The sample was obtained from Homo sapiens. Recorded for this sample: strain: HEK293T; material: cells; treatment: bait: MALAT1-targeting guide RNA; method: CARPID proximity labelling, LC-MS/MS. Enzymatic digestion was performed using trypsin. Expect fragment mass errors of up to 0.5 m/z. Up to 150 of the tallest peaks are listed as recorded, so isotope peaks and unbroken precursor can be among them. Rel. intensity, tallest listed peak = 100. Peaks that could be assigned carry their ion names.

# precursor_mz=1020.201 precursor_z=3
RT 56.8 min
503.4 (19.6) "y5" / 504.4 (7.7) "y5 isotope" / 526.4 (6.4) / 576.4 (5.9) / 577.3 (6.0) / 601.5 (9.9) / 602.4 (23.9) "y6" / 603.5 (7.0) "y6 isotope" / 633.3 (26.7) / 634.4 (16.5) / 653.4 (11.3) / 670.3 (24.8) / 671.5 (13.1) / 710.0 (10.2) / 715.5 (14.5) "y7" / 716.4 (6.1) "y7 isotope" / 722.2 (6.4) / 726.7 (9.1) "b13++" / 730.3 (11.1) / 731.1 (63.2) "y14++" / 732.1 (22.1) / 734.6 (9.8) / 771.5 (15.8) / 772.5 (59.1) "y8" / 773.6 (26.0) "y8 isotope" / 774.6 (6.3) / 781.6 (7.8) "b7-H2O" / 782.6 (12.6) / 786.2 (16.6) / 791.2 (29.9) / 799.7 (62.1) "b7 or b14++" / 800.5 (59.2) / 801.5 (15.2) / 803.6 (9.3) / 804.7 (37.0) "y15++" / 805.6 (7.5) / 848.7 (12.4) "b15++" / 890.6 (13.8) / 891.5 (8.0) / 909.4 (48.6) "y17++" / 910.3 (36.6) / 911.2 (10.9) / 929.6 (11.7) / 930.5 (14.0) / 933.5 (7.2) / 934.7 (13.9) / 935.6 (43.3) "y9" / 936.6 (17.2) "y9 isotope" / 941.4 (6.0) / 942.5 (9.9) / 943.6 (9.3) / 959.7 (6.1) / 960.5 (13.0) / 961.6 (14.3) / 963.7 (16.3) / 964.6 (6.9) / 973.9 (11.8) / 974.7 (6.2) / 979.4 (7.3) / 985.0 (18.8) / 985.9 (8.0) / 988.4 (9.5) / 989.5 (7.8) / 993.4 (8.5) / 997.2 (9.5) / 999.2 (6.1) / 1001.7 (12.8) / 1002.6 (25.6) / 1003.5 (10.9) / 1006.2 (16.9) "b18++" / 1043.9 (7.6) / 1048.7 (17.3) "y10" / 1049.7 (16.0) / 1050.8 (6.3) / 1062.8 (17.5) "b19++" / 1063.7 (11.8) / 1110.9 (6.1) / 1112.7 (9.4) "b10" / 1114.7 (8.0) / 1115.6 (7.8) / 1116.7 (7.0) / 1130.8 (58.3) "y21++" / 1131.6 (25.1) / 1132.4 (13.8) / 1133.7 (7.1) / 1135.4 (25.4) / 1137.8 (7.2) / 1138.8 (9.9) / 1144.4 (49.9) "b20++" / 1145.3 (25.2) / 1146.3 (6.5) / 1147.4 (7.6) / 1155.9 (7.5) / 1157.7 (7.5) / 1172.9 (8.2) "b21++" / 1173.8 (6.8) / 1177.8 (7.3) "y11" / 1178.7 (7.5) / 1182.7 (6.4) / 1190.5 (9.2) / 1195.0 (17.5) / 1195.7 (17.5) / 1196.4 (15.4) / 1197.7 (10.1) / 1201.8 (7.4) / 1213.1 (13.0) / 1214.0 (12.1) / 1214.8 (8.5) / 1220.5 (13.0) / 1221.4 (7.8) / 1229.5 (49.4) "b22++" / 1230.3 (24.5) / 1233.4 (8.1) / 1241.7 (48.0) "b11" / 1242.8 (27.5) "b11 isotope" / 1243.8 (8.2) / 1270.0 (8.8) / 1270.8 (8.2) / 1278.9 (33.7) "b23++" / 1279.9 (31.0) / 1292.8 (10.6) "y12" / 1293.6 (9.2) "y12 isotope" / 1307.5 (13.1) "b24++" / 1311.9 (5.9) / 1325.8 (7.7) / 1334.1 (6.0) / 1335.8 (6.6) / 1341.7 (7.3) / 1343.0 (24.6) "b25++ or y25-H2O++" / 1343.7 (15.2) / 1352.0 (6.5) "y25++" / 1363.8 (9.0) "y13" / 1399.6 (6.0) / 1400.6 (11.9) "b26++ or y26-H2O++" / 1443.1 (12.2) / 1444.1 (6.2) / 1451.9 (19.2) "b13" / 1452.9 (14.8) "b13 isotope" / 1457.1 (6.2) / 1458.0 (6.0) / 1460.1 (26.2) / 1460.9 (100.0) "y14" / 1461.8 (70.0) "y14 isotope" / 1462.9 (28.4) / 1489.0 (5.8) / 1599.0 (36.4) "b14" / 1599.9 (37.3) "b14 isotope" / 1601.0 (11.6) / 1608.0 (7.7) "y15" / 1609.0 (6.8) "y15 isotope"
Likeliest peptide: KLDVTIEPSEEPLFPADELYGIVGAN[Deamidated]LK, probable, 90%
Calculated monoisotopic mass: 3057.5798 Da; Intensity explained: 48%; Cleavages seen: 16 of 27; Protein: Methylcrotonoyl-CoA carboxylase beta chain, mitochondrial (MCCC2, Q9HCC0); Location: 299-326